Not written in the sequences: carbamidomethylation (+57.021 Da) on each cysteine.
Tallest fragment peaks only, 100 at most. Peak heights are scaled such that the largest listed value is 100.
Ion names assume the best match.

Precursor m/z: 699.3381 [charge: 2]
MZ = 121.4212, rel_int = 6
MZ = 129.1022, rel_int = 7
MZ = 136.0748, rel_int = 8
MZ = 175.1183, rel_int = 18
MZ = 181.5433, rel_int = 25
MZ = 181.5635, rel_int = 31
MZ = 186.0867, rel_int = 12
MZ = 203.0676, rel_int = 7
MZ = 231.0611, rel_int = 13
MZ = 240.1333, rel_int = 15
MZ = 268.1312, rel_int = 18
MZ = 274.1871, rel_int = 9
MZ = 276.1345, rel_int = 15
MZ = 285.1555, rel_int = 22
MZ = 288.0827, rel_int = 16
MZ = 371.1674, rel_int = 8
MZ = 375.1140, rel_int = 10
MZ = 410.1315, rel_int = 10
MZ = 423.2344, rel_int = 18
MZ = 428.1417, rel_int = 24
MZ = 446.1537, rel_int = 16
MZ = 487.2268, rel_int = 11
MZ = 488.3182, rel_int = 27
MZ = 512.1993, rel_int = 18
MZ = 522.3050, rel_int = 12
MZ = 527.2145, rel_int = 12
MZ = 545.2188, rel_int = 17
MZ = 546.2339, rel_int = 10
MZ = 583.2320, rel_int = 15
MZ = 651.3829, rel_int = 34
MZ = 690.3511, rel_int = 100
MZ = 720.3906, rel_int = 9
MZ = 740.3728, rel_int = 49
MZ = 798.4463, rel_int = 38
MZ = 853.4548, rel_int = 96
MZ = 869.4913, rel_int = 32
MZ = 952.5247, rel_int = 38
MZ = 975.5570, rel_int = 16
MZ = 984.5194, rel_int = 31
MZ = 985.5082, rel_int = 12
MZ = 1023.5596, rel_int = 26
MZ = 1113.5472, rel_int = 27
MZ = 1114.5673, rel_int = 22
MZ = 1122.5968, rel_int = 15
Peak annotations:
- 175.1183: y1
- 203.0676: a2
- 231.0611: b2
- 288.0827: b3
- 375.1140: b4
- 423.2344: y3
- 428.1417: b5-H2O
- 446.1537: b5
- 522.3050: y4
- 527.2145: b6-H2O
- 545.2188: b6
- 740.3728: y5
- 853.4548: y6
- 952.5247: y7
- 1023.5596: y8
Putative IDs:
  DDGSAVIW(diox)VTFR | good
Mods: dioxidation on W8 | Molecular formula: C62H92N16O21 | Theoretical neutral mass: 1396.6623 Da | Precursor error: -0.5 ppm | Cleavages seen: 9 of 11 | Protein: Coactosin-like protein (Cotl1, Q9CQI6) | Order not fixed by the main ion series: T10-F11

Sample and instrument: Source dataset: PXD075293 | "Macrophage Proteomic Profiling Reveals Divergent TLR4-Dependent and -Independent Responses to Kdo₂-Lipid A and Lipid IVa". The biological material was derived from Mus musculus. Immortalized mouse bone-marrow-derived macrophages were stimulated with hexa-acylated Kdo2-lipid A or tetra-acylated lipid IVa extracellularly, by transfection, or by Pam3CSK4 priming followed by transfection (non-canonical inflammasome stimulation), and profiled by label-free proteomics. These runs are a pilot comparing acyloxyacyl hydrolase (AOAH) knockout and wild-type macrophages under double stimulation with Kdo2-lipid A. The protease here was trypsin. Instrument = LTQ Orbitrap Elite; fragmentation = HCD.